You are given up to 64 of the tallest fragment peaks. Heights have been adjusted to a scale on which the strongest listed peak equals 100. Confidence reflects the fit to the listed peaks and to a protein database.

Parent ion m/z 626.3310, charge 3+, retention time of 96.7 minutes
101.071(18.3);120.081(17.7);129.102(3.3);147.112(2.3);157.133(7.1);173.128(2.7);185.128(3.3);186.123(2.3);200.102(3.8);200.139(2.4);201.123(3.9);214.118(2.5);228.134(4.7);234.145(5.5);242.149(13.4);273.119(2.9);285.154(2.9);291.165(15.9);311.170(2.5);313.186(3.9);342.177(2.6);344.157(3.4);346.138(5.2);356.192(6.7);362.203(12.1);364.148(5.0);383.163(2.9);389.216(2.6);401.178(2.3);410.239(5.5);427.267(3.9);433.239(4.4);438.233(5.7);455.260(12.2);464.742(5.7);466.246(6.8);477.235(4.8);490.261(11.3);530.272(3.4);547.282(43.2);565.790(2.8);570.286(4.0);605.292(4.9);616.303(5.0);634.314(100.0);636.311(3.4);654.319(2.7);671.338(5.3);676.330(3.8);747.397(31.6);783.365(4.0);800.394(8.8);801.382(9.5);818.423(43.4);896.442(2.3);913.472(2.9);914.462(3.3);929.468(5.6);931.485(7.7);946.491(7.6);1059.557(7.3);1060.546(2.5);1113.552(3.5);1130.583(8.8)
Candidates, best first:
  AGLNVDTFLQAISGGAAGSK: 0.99
Modified residues: none; Calculated monoisotopic mass: 1875.9690 Da; Bonds covered: 15 of 19; From protein: 6-phosphogluconate dehydrogenase NADP-binding domain-containing protein (AXG93_777s1120, A0A176VNX2); Taxon: Marchantia polymorpha; Precursor neutral mass: 1875.971 Da; Order taken from the database: A1-L3, F8-L9, Q10-A11
Annotation: 147.112 is y1, 234.145 is y2, 291.165 is y3, 362.203 is y4, 433.239 is y5, 490.261 is y6, 547.282 is y7, 634.314 is y8, 747.397 is y9, 946.491 is y11, 242.149 is b3, 356.192 is b4, 455.260 is b5, 570.286 is b6, 671.338 is b7, 931.485 is b9, 1130.583 is b11, 129.102 is y1-H2O, 616.303 is y8-H2O, 929.468 is y11-NH3, 464.742 is y11-H2O(2+), 438.233 is b5-NH3, 800.394 is b8-H2O, 801.382 is b8-NH3, 913.472 is b9-H2O, 914.462 is b9-NH3, 1113.552 is b11-NH3, 101.071 is a2, 427.267 is a5, 157.133 is int(AI-CO), 173.128 is int(IS-CO), 185.128 is int(AI), 186.123 is int(NV-CO), 200.102 is int(QA), 200.139 is int(LN-CO), 201.123 is int(IS), 214.118 is int(NV), 228.134 is int(LN), 273.119 is int(SGGA), 285.154 is int(GLN), 313.186 is int(LQA), 346.138 is int(DTF-H2O), 364.148 is int(DTF), 389.216 is int(FLQ), 477.235 is int(DTFL), 120.081 is immonium F

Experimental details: The sample was taken from Marchantia polymorpha. Experimental condition: run type: fraction series; material: thallus with rhizoids; pooled conditions: Tak-1, Tak-2, Mpfer-1, Mpmri-1; extract: strong cation exchange fractionation; fraction: SCX fraction 8. Protease: trypsin. Instrument = Q Exactive Plus; fragmentation = HCD.